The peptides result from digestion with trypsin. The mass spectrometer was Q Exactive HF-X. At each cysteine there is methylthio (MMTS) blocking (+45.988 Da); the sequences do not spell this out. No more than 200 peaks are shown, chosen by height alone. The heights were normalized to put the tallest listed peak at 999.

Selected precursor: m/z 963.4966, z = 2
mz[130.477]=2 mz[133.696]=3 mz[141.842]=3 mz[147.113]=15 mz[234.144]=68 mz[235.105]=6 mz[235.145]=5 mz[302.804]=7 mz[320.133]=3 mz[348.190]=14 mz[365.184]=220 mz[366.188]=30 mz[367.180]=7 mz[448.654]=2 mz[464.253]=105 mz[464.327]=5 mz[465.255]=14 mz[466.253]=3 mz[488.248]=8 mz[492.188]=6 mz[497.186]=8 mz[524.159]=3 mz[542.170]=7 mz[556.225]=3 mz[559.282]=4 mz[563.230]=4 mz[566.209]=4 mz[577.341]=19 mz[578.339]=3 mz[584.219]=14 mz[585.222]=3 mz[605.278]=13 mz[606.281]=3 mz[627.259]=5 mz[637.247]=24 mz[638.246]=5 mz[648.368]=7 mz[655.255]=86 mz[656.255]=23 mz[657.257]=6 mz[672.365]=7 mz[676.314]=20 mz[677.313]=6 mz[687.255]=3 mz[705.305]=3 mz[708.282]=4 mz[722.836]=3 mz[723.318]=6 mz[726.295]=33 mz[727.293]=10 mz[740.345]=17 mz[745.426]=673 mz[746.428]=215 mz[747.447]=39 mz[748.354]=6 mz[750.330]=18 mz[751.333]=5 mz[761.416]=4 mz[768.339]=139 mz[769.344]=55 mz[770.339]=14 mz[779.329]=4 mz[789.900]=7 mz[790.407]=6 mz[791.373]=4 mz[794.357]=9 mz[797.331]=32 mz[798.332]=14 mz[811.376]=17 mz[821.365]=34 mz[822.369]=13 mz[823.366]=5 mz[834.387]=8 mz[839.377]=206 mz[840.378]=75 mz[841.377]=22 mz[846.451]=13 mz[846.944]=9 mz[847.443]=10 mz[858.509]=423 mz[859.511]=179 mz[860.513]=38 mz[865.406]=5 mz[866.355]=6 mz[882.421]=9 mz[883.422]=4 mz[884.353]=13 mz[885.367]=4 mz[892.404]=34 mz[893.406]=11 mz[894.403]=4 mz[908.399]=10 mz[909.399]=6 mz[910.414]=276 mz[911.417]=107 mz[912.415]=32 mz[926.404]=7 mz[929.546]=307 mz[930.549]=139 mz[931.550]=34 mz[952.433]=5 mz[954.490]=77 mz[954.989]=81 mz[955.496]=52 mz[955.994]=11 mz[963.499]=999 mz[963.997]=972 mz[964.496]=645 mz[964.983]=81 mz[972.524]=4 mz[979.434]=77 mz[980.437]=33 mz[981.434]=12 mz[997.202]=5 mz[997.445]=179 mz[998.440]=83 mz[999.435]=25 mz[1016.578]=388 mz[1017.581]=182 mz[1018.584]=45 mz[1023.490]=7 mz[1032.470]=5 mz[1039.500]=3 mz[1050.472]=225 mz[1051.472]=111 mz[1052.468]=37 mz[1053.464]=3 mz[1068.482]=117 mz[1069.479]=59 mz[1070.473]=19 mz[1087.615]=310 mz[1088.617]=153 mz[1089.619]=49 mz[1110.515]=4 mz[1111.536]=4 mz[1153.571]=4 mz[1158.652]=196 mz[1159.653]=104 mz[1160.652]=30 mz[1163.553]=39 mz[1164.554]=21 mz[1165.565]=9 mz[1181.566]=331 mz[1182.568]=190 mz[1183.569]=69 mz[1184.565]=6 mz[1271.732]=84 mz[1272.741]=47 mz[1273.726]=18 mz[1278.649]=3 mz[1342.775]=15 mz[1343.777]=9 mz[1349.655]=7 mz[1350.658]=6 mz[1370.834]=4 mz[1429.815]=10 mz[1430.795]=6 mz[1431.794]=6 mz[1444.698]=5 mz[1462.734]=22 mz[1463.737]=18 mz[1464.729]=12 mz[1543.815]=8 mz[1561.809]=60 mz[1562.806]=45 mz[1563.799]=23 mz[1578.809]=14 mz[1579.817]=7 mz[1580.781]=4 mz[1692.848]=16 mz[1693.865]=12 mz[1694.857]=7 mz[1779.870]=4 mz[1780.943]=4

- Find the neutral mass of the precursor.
  1924.979 Da, from (m/z − 1.00728) × 2.

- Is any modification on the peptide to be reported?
  No, none to report.

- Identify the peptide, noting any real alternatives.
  {"YAICSALAASALPALVMSK": 0.99}

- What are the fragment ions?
  963.499 precursor++, 963.997 precursor++ isotope, 745.426 y7+, 964.496 precursor++ 2nd isotope, 858.509 y8+, 1016.578 y10+, 1181.566 b12+, 1087.615 y11+, 929.546 y9+, 910.414 b9+, 1050.472 b11-H2O+, 365.184 y3+, 746.428 y7+ isotope, 839.377 b8+, 1158.652 y12+, 1182.568 b12+ isotope, 1017.581 y10+ isotope, 997.445 b10+, 859.511 y8+ isotope, 1088.617 y11+ isotope, 930.549 y9+ isotope, 768.339 b7+, 1068.482 b11+, 1051.472 b11-H2O+ isotope, 911.417 b9+ isotope, 464.253 y4+, 1159.653 y12+ isotope, 655.255 b6+, 1271.732 y13+, 998.440 b10+ isotope, 954.989 precursor-H2O++ isotope, 954.490 precursor-H2O++, 979.434 b10-H2O+, 840.378 b8+ isotope, 1183.569 b12+ 2nd isotope, 234.144 y2+, 1561.809 b16+, 1069.479 b11+ isotope, 769.344 b7+ isotope, 955.496 precursor-H2O++ 2nd isotope, 1089.619 y11+ 2nd isotope, 1272.741 y13+ isotope, 1018.584 y10+ 2nd isotope, 1562.806 b16+ isotope, 1163.553 b12-H2O+, 860.513 y8+ 2nd isotope, 1052.468 b11-H2O+ 2nd isotope, 821.365 b8-H2O+, 931.550 y9+ 2nd isotope, 892.404 b9-H2O+, 980.437 b10-H2O+ isotope, 912.415 b9+ 2nd isotope, 1160.652 y12+ 2nd isotope, 366.188 y3+ isotope, 999.435 b10+ 2nd isotope, 637.247 b6-H2O+, 1563.799 b16+ 2nd isotope, 656.255 b6+ isotope, 841.377 b8+ 2nd isotope, 1462.734 b15+, 1164.554 b12-H2O+ isotope, 1070.473 b11+ 2nd isotope, 577.341 y5+, 1463.737 b15+ isotope, 750.330 b7-H2O+, 740.345 a7+, 811.376 a8+, 1692.848 b17+, 1342.775 y14+, 147.113 y1+, 348.190 b3+, 465.255 y4+ isotope, 1578.809 y16+, 584.219 b5+, 822.369 b8-H2O+ isotope, 846.451 y17++, 981.434 b10-H2O+ 2nd isotope, 1464.729 b15+ 2nd isotope, 1693.865 b17+ isotope, 893.406 b9-H2O+ isotope, 955.994 precursor-H2O++ 3rd isotope, 1429.815 y15+, 1165.565 b12-H2O+ 2nd isotope, 1343.777 y14+ isotope, 882.421 a9+, 497.186 b4+, 648.368 y6+, 1694.857 b17+ 2nd isotope, 1579.817 y16+ isotope, 1349.655 b14+, 789.900 y16++, 1350.658 b14+ isotope, 657.257 b6+ 2nd isotope, 235.105 b2+, 790.407 y16++ isotope, 1184.565 b12+ 3rd isotope, 235.145 y2+ isotope, 627.259 a6+, 638.246 b6-H2O+ isotope, 751.333 b7-H2O+ isotope, 823.366 b8-H2O+ 2nd isotope, 894.403 b9-H2O+ 2nd isotope, 1153.571 a12+, 883.422 a9+ isotope, 1779.870 b18+, 566.209 b5-H2O+, 578.339 y5+ isotope, 1053.464 b11-H2O+ 3rd isotope, 556.225 a5+, 585.222 b5+ isotope

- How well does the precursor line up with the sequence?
  m/z (calc) = 963.4985; error = -2.0 ppm.

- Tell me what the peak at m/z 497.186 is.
  What appears at m/z 497.186 is b4+, namely the first 4 residues (YAIC), charge 1+.

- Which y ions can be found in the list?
  y1, y2, y3, y4, y5, y6, y7, y8, y9, y10, y11, y12, y13, y14, y15, y16 and y17.

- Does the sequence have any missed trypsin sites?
  Missed sites: 0.